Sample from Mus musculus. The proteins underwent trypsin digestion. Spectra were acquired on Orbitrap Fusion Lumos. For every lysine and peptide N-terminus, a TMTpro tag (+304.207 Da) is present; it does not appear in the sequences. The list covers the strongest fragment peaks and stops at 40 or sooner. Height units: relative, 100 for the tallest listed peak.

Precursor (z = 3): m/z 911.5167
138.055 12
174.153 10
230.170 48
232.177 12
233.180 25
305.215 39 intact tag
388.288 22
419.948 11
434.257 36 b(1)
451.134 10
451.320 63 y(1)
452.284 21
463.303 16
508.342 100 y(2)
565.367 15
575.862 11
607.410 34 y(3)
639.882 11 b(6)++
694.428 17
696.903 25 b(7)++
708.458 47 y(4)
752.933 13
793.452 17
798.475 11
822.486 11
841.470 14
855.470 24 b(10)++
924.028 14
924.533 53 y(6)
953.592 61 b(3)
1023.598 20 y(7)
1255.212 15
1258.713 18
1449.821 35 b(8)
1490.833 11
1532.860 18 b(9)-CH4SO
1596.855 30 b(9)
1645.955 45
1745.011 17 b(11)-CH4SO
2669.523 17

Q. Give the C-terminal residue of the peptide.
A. The residue is lysine (K).

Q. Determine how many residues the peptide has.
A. 17 amino acid residues.

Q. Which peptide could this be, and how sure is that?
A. ESKPVENGM[Oxidation]LVTDTVGK, probability 0.99

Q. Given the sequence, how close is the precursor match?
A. That is an error of +1.3 ppm, since the calculated m/z is 911.5155.